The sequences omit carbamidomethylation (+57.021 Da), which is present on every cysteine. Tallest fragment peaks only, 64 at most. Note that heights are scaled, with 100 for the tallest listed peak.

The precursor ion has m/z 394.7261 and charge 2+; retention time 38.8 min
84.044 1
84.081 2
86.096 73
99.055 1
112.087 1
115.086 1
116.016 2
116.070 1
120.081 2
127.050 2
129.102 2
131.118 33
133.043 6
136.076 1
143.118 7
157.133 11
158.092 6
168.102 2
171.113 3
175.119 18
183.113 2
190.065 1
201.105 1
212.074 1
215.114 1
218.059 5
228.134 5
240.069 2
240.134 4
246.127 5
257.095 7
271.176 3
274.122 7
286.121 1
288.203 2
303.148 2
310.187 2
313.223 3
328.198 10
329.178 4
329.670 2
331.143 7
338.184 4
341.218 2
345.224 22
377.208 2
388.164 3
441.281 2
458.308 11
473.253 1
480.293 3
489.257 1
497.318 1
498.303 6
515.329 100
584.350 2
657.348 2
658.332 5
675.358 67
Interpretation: LCGIGLR (confident)
Formula: C33H61N11O9S
Error: +0.3 ppm
Cleavages seen: 6 of 6
Source protein: Chalcone isomerase domain-containing protein (KIW84_032202, A0A9D4XV48)
Location: 100-106
Protein's organism: Pisum sativum
Measured neutral mass: 787.438 Da
Residues whose order the peaks leave open: none
Labelled peaks: y1 (175.119), y2 (288.203), y3 (345.224), y4 (458.308), y5 (515.329), y6 (675.358), y6^2 (338.184), b2 (274.122), b3 (331.143), y1-NH3 (158.092), y2-NH3 (271.176), y3-NH3 (328.198), y4-NH3 (441.281), y5-NH3 (498.303), y6-NH3 (658.332), y6-NH3^2 (329.670), a2 (246.127), a3 (303.148), internal GI-CO (143.118), internal GI (171.113), internal CG-CO (190.065), internal CG (218.059), internal GIG (228.134), internal GIGL (341.218), internal CGIG (388.164), Imm-L/I (86.096), Imm-R-NH3 (112.087), Imm-C(cam) (133.043)

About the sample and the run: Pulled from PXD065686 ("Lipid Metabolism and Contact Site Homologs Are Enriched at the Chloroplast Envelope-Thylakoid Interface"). The sample is from Lathyrus oleraceus. Sample details: material: chloroplast membrane fraction; extract: sucrose gradient membrane fraction, in-gel tryptic digest. The digesting enzyme was trypsin. What were the spectra measured on? Orbitrap Eclipse.